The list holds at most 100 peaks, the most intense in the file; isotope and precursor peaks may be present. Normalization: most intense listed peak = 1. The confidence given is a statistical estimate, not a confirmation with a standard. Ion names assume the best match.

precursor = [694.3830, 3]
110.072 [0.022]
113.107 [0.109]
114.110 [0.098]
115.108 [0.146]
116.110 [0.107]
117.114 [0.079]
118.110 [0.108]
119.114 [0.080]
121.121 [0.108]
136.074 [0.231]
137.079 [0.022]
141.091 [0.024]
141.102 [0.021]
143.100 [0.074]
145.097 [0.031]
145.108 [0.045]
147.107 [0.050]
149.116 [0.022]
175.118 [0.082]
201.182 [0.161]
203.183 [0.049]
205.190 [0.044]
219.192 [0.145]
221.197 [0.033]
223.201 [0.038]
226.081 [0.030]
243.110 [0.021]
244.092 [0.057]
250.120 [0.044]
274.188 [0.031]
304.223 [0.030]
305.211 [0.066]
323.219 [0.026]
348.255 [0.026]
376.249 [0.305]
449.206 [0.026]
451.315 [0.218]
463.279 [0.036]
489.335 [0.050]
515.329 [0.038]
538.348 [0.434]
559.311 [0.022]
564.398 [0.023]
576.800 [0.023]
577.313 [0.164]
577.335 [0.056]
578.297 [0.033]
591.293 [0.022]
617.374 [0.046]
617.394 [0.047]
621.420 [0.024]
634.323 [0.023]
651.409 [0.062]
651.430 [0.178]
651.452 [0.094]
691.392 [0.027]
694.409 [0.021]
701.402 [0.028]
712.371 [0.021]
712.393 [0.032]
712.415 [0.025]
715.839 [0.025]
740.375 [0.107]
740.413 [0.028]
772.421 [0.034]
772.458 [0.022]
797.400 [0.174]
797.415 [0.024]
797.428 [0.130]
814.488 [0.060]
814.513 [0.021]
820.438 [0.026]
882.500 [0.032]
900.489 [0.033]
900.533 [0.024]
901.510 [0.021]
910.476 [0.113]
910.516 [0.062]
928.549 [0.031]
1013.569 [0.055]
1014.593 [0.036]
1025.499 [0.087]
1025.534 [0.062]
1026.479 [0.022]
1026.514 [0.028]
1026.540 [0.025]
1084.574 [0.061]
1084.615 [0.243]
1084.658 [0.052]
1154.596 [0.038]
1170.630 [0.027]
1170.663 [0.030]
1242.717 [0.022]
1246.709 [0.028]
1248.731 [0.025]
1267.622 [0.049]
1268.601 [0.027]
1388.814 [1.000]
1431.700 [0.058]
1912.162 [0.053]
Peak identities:
- 451.32: y1
- 538.35: y2
- 651.43: y3
- 814.49: y4
- 928.55: y5
- 376.25: b1
- 463.28: b2
- 577.34: b3
- 740.38: b4
- 797.42: b5
- 910.48: b6
- 1025.53: b7
- 1267.62: b9
- 910.52: y5-H2O
- 1154.60: y7-NH3
- 577.31: y7-H2O^2+
- 559.31: b3-H2O
- 348.26: a1
- 712.39: a4
- 882.50: a6
- 136.07: imm Y
- 305.21: whole tag
- 113.11: reporter
- 114.11: reporter
- 115.11: reporter
- 116.11: reporter
- 117.11: reporter
- 118.11: reporter
- 119.11: reporter
- 121.12: reporter
- 137.08: imm Y 13C
- 1026.54: b7 13C
Peptide call: (+304.21)-ASNYGLDQNYLSK(+304.21)
Estimated confidence: 90%
Other contenders: -
Mods: an iTRAQ 8-plex tag on the N-terminus and an iTRAQ 8-plex tag on K13
Precursor mass error: +10.6 ppm
Share of listed intensity explained: 44%
Precursor neutral mass: 2080.127 Da
Stretches of unproven order: none

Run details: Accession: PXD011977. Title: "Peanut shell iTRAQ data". Origin (species): Arachis hypogaea. Sample details: run type: fraction series; material: shell; extract: high-pH reversed-phase peptide fraction; itraq channels: mixed treatment conditions. The enzyme used for digestion was trypsin. The instrument in this experiment was TripleTOF 5600.